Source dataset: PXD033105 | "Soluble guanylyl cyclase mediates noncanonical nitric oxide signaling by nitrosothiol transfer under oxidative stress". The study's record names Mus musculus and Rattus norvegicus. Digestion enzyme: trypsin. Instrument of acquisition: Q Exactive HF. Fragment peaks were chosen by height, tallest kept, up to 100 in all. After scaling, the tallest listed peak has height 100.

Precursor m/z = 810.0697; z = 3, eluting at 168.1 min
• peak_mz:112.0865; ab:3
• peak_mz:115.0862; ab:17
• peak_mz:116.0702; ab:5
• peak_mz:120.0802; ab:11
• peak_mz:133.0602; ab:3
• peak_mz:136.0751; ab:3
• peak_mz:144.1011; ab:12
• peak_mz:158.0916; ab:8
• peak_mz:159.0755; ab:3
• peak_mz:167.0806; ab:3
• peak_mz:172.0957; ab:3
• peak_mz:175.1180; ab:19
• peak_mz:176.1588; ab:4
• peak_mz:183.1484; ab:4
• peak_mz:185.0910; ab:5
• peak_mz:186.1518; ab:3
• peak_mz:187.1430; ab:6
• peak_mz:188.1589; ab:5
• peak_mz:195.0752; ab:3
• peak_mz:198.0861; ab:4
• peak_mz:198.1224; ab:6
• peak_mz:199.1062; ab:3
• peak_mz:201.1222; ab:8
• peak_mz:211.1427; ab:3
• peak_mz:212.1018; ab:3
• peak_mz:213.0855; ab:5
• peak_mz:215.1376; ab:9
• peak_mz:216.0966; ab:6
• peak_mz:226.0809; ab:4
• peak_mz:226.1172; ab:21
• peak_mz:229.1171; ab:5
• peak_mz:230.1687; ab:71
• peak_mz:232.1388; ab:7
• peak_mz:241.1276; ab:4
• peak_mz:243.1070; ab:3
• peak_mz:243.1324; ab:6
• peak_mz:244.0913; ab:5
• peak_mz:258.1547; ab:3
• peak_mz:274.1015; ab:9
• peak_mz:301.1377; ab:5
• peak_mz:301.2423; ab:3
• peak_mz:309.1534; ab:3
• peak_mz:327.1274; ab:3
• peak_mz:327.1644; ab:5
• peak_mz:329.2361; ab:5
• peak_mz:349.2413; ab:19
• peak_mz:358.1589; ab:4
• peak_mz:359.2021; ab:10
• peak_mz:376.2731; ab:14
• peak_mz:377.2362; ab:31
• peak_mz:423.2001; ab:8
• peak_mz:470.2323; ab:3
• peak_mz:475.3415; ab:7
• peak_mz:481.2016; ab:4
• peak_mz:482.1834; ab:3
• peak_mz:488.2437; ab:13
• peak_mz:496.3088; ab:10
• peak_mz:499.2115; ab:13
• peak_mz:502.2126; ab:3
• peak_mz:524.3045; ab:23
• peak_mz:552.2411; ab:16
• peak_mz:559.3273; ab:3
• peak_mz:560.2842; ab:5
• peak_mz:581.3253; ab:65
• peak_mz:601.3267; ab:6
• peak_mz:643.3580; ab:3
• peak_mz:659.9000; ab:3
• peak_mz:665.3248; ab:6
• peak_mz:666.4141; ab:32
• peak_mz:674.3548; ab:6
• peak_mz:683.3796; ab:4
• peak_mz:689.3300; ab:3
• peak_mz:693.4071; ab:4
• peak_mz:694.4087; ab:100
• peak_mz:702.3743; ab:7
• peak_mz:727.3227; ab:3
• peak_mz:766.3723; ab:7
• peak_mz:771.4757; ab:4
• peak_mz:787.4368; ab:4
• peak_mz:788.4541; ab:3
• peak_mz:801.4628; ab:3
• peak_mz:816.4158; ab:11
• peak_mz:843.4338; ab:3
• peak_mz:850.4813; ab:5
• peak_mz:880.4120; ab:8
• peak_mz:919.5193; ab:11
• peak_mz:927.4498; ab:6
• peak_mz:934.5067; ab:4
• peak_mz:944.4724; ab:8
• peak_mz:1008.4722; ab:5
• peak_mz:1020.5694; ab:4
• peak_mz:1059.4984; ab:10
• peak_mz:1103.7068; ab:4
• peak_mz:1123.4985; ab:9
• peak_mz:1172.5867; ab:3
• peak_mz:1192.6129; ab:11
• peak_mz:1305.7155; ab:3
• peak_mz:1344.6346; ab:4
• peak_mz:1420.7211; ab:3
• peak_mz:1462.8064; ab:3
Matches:
1. (tmt)-FFGLPQTGDLDQNTIETM(ox)R (firm)
Mods: a TMT 6/10/11-plex tag on the N-terminus and oxidation on M18 | Monoisotopic mass: 2427.1943 Da | Precursor error: -2.9 ppm | Explained intensity: 75% | Bonds covered: 15 of 18 | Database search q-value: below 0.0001 | Measured neutral mass: 2427.187 Da | Order taken from the database: P5-Q6, G8-D9, T17-M18
Interpreted peaks:
m/z 694.4087: b4
m/z 230.1687: whole tag
m/z 581.3253: b3
m/z 666.4141: a4
m/z 377.2362: b1
m/z 524.3045: b2
m/z 226.1172: int(PQ)
m/z 175.1180: y1
m/z 349.2413: a1
m/z 552.2411: y4
m/z 488.2437: y4-CH4SO
m/z 499.2115: int(PQTGD)
m/z 1192.6129: b9
m/z 816.4158: y7-CH4SO
m/z 120.0802: F immonium
m/z 919.5193: b6
m/z 1059.4984: y9-CH4SO
m/z 359.2021: y3-CH4SO
m/z 496.3088: a2
m/z 1123.4985: y9
m/z 215.1376: int(TI)
m/z 274.1015: int(TGD)
m/z 423.2001: y3
m/z 880.4120: y7
m/z 158.0916: y1-NH3
m/z 944.4724: y8-CH4SO
m/z 201.1222: int(DL-CO)
m/z 766.3723: y6
m/z 702.3743: y6-CH4SO
m/z 601.3267: y5-CH4SO
m/z 665.3248: y5
m/z 187.1430: int(TI-CO)
m/z 216.0966: int(NT)
m/z 243.1324: int(IE)
m/z 198.1224: int(PQ-CO)
m/z 229.1171: int(DL)
m/z 327.1644: int(PQT)
m/z 244.0913: int(DQ)
m/z 1008.4722: y8
m/z 183.1484: int(LP-CO)
m/z 1020.5694: b7
m/z 198.0861: int(NT-H2O)
m/z 1344.6346: y12-CH4SO
m/z 258.1547: y2-CH4SO
m/z 243.1070: int(QN)
m/z 1420.7211: b11
m/z 112.0865: R-NH3 immonium
m/z 159.0755: int(TG)
m/z 211.1427: int(LP)
m/z 1172.5867: y10-CH4SO
m/z 309.1534: int(PQT-H2O)
m/z 212.1018: y3++